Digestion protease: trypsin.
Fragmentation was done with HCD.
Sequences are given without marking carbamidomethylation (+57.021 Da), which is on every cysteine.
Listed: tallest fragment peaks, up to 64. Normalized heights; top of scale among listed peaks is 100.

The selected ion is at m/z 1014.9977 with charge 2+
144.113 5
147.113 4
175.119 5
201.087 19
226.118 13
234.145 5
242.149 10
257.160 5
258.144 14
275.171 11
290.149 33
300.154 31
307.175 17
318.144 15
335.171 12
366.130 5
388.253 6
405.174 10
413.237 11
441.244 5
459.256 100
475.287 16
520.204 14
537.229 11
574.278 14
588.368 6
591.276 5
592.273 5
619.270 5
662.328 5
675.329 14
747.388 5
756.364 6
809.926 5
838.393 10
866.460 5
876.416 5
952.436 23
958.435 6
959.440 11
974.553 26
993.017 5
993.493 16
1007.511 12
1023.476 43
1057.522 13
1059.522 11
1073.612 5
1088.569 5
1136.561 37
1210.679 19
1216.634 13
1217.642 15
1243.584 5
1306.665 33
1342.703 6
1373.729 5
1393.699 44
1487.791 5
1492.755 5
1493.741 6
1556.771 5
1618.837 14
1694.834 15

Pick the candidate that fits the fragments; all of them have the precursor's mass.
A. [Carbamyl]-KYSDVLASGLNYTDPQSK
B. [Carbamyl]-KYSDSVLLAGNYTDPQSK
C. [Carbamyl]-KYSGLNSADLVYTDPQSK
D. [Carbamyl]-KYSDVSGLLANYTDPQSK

Answer: D ([Carbamyl]-KYSDVSGLLANYTDPQSK). How many b and y ions does each candidate match? 12 for A, 12 for B, 9 for C and 15 for D.

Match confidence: 99%
Peak identities: 147.113 is y1+, 234.145 is y2+, 459.256 is y4+, 574.278 is y5+, 675.329 is y6+, 838.393 is y7+, 952.436 is y8+, 1023.476 is y9+, 1136.561 is y10+, 1306.665 is y12+, 1393.699 is y13+, 1492.755 is y14+, 1694.834 is y16+, 335.171 is b2+, 537.229 is b4+, 441.244 is y4-H2O+, 318.144 is b2-NH3+, 405.174 is b3-NH3+, 520.204 is b4-NH3+, 619.270 is b5-NH3+, 876.416 is b8-NH3+, 144.113 is a1+, 307.175 is a2+, 226.118 is internal-PQ, 258.144 is internal-SGL, 366.130 is internal-YSD